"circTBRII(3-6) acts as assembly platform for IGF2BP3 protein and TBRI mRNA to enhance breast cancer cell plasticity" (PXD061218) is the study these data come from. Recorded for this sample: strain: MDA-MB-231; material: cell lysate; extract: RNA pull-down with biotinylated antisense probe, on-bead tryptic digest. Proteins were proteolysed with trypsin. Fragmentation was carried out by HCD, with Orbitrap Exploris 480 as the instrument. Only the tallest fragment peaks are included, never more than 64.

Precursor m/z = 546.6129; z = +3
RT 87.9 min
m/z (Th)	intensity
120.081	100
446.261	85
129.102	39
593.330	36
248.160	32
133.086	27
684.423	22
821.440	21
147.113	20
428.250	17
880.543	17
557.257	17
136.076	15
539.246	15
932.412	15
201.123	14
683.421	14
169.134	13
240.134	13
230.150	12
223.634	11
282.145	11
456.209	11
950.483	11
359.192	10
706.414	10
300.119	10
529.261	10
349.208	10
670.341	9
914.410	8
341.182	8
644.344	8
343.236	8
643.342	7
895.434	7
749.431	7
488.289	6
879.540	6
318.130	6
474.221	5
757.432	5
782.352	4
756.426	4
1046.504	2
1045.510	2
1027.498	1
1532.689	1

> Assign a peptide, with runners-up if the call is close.
EKTDTLEDLFPTTK
Match confidence: 99%
Other contenders: none close

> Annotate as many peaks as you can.
120.08 imm F, 446.26 y4+, 129.10 y1-H2O+, 593.33 y5+, 248.16 y2+, 821.44 y7+, 147.11 y1+, 428.25 y4-H2O+, 557.26 b5-H2O+, 932.41 b8+, 240.13 b2-H2O+, 230.15 a2+, 223.63 y4++, 456.21 b4-H2O+, 950.48 y8+, 359.19 b3+, 706.41 y6+, 300.12 internal TDT-H2O, 349.21 y3+, 670.34 b6-H2O+, 914.41 b8-H2O+, 341.18 b3-H2O+, 318.13 internal TDT, 474.22 b4+, 1046.50 b9+ iso1, 1045.51 b9+, 1027.50 b9-H2O+

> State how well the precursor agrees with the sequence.
The mass error is -1.7 ppm, as the calculated m/z is 546.6138.

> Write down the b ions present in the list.
b3, b4, b8 and b9.

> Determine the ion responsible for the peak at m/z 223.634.
m/z 223.634, ion y4++, the last 4 residues (PTTK), charge 2+.

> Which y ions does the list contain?
y1, y2, y3, y4, y5, y6, y7 and y8.